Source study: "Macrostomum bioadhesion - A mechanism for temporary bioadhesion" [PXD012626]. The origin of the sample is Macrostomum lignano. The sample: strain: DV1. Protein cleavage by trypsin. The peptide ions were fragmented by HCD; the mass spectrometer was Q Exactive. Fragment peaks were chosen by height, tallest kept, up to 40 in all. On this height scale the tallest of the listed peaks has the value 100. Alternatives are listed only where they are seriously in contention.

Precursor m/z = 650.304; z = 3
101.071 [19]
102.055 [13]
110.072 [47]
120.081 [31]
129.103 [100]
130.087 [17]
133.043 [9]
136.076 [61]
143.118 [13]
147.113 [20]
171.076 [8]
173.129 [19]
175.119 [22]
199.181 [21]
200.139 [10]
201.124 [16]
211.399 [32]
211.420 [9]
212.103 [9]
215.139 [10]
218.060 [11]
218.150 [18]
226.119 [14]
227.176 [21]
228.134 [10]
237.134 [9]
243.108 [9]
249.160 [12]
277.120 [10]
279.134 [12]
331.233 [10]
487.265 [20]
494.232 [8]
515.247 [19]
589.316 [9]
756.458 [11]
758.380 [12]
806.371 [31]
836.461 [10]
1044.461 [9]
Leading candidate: YLVHDESEAVGC[Carbamidomethyl]EELAK [0.90]
PTMs: carbamidomethylation on C12
Molecular formula: C83H129N21O31S
Bond coverage: 6 of 16
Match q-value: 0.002
Neutral mass: 1947.890 Da
Specificity: one end was not made by the enzyme
Order taken from the database: Y1-A9, G11-C12
Ion assignments: 129.103: y1-H2O; 136.076: imm(Y); 110.072: imm(H); 806.371: y7; 147.113: y1; 218.150: y2; 130.087: y1-NH3; 201.124: y2-NH3; 102.055: imm(E); 249.160: a2; 331.233: y3; 228.134: internal-AVG; 200.139: y2-H2O; 133.043: imm(C(cam)); 589.316: y5; 1044.461: b9